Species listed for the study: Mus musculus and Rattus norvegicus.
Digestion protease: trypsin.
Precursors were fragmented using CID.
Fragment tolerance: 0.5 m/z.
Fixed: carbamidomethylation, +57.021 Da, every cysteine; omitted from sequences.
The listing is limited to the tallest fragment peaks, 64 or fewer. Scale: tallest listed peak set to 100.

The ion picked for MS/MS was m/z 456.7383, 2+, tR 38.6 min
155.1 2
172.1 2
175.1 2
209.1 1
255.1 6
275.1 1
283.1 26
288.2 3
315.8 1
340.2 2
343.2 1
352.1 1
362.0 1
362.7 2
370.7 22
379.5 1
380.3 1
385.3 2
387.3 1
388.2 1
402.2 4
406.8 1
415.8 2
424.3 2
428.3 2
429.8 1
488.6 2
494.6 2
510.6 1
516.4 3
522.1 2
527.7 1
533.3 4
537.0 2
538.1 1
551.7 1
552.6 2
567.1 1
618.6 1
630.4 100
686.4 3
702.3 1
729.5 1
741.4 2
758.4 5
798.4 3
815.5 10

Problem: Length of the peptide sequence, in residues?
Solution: Length: 8 residues.

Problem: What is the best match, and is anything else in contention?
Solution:
1. PGQPMNLR, probability 99%

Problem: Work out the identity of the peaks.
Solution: y2 +LR 288.2 | y3 +N 402.2 | y4 +M 533.3 | y5 +P 630.4 | y6 +Q 758.4 | y7 +G 815.5 | b3 +PGQ 283.1 | y3-NH3 385.3 | y6-NH3 741.4 | y6-H2O 2+ 370.7 | y7-NH3 798.4 | a3 255.1

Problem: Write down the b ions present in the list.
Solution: b3.